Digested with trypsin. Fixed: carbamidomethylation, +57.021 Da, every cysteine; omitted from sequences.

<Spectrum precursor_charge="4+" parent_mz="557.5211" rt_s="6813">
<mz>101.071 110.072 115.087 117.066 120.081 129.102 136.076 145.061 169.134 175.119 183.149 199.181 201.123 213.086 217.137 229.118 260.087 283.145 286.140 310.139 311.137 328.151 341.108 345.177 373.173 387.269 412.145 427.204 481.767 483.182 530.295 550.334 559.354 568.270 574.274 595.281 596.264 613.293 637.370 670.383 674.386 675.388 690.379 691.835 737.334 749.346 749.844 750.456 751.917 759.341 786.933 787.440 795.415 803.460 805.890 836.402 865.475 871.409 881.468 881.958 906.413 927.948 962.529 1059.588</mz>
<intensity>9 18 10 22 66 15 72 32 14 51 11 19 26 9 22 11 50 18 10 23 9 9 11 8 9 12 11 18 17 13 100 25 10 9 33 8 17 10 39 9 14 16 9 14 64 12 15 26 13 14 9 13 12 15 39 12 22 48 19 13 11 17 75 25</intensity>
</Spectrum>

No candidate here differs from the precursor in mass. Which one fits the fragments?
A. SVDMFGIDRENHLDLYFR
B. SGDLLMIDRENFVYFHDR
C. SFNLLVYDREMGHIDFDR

B
Matches among the b and y ions: 1 for A, 13 for B and 2 for C.

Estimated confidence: confident, 99%
Peak annotations:
Imm-Y	136.076
Imm-F	120.081
y5	737.334
y1	175.119
b3	260.087
y13(2+)	871.409
y12(2+)	805.890
y4	574.274
b2	145.061
int. DL-CO	201.123
a2	117.066
int. YF-CO	283.145
Imm-H	110.072
y3	427.204
y14(2+)	927.948
y11(2+) M+1	749.844
y10(2+)	691.835
y6	836.402
y11(2+)	749.346
int. DL	229.118
int. GDL	286.140
int. YF	311.137
b4	373.173
a4	345.177